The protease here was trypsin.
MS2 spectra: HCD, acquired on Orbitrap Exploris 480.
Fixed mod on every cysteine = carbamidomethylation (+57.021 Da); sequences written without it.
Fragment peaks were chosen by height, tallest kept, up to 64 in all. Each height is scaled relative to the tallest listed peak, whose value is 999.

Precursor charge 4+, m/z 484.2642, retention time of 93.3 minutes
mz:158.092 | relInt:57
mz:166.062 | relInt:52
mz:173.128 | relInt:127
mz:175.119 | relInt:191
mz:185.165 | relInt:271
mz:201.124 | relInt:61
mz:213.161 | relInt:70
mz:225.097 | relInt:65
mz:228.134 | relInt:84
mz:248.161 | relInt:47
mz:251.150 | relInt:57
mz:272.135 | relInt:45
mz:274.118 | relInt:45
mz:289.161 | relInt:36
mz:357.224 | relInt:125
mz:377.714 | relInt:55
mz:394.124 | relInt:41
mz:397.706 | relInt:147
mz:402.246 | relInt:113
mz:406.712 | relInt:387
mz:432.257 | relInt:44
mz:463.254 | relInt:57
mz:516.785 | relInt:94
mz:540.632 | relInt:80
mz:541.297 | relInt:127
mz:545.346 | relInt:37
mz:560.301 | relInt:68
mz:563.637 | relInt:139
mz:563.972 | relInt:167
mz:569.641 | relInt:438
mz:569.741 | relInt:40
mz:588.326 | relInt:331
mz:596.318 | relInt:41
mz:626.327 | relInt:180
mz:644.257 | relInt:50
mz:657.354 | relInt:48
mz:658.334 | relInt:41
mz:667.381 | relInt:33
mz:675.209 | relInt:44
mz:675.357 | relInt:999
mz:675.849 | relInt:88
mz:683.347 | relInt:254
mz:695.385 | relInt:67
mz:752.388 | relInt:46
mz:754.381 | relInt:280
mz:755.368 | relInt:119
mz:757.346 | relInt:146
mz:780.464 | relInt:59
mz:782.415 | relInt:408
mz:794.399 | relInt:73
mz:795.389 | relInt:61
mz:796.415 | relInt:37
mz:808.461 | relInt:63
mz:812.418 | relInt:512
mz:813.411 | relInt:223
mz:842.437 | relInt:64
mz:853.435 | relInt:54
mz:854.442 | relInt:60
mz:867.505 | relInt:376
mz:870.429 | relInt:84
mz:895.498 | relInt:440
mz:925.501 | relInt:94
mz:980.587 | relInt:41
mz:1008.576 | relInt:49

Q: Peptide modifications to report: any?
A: None to report.

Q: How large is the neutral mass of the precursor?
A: The calculation (m/z − 1.00728) × 4 returns 1933.028 Da.

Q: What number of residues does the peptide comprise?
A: Residues: 18.

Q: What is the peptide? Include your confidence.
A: GGISLRPGDGVIHSWLNR [almost certain, 99%]

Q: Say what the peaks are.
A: 158.092 y1-NH3; 173.128 int(IS-CO); 175.119 y1; 185.165 int(VI-CO); 201.124 int(IS); 213.161 int(VI); 225.097 int(HS); 228.134 b3; 251.150 int(IH); 272.135 y2-NH3; 274.118 int(SW); 289.161 y2; 357.224 int(SLR); 397.706 y6-H2O^2; 402.246 y3; 406.712 y6^2; 463.254 y7^2; 540.632 y14^3; 541.297 y9^2; 569.641 y15^3; 588.326 y4; 657.354 y5-H2O; 658.334 y5-NH3; 675.357 y5; 675.849 y12^2; 794.399 y6-H2O; 795.389 y6-NH3; 812.418 y6; 925.501 y7

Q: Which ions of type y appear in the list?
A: y1, y2, y3, y4, y5, y6, y7, y9, y12, y14 and y15.

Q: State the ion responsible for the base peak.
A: m/z 675.357 = y5; the last 5 residues (SWLNR), charge 1+.

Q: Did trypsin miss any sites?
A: Count: 0.

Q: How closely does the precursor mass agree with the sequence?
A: By calculation the m/z is 484.2643, which means an error of -0.3 ppm.